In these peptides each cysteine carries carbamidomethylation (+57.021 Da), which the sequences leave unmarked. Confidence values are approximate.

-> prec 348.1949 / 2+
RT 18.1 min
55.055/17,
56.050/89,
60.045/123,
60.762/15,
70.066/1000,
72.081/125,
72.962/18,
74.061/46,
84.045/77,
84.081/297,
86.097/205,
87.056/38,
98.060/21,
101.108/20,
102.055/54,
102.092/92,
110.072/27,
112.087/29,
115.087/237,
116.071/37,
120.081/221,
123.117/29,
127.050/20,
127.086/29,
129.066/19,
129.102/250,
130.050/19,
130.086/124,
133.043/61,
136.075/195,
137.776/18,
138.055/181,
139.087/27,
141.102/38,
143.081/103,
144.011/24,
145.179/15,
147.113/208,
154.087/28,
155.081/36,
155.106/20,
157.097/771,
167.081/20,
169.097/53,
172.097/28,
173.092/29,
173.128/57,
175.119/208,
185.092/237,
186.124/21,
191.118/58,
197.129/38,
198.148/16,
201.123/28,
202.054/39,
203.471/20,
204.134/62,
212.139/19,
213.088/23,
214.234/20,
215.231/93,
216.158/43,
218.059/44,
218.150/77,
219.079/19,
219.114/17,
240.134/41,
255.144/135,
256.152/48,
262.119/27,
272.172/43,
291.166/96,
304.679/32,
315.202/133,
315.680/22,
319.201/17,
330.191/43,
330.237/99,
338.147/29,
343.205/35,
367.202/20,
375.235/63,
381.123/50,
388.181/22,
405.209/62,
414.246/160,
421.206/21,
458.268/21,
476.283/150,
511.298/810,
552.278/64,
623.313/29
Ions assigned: y1 +R (175.119), y3 +PA (343.205), y4 +A (414.246), y5 +P (511.298), y5++ (256.152), y6++ +P (304.679), b2 +SP (185.092), b2-H2O (167.081), a1 (60.045), a2 (157.097), internal PA-CO (141.102), internal PA (169.097), internal APA (240.134), P immonium (70.066), R-NH3 immonium (112.087)
Best hit: SPPAPAR (likely); SPPAAPR (long shot)
Two adjacent residues could be the other way round.

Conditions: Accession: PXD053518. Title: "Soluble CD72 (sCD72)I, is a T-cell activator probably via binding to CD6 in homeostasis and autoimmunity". Organism of origin: Homo sapiens. The study looks for the receptor of soluble CD72 on activated human CD4+ T cells. V5-tagged sCD72 was cross-linked to activated CD4+ T cells from healthy donors, pulled down with anti-V5 beads, and compared with a control pull-down by in-gel digestion and LC-MS/MS. Sample conditions: material: activated CD4+ T cells; clinical group: healthy; extract: anti-V5 immunoprecipitation, in-gel tryptic digest. Proteolysis was carried out with trypsin. Acquisition details: instrument Q Exactive HF, fragmentation HCD.